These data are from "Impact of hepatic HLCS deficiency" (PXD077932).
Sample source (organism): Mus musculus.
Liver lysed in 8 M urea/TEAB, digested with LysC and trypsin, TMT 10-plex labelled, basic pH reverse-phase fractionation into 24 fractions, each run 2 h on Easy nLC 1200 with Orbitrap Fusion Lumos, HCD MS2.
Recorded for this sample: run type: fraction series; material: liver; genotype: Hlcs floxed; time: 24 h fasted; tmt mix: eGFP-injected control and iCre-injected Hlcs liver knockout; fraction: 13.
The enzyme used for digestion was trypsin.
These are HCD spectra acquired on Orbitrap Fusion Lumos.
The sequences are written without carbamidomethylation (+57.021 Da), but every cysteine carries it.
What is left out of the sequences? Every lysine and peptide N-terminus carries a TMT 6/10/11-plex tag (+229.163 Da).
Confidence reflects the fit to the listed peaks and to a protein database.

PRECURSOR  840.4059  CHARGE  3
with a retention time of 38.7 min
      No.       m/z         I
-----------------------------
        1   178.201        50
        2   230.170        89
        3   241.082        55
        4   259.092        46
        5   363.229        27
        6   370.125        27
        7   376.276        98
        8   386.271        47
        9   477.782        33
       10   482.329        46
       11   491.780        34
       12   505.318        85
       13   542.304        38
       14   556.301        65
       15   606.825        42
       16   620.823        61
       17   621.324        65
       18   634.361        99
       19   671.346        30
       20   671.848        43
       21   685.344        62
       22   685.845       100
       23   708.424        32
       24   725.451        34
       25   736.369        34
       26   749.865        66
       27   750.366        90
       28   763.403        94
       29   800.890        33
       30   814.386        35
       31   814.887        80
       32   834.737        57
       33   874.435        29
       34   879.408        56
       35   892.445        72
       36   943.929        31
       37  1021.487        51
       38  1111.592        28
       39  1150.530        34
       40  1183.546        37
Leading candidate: RLPEQEEEEEEEEEEK
How sure: 99%
PTMs: only the fixed ones
Calculated mass: 2518.1964 Da
Explained intensity: 75%
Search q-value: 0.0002
Protein's organism: Mus musculus
Precursor neutral mass: 2518.196 Da
Order not fixed by the main ion series: L2-E4, Q5-E6
Peak annotations: 230.170 = cleaved tag, 241.082 = int. EE-H2O, 259.092 = int. EE, 363.229 = b4++, 376.276 = y1, 386.271 = b1, 482.329 = b2-NH3, 491.780 = b6++, 505.318 = y2, 556.301 = b7++, 620.823 = b8++, 621.324 = b8++ isotope, 634.361 = y3, 685.344 = b9++, 685.845 = b9++ isotope, 708.424 = b4-NH3, 725.451 = b4, 749.865 = b10++, 750.366 = b10++ isotope, 763.403 = y4, 814.386 = b11++, 834.737 = p-NH3+++, 874.435 = y5-H2O, 892.445 = y5, 1021.487 = y6, 1111.592 = b7, 1150.530 = y7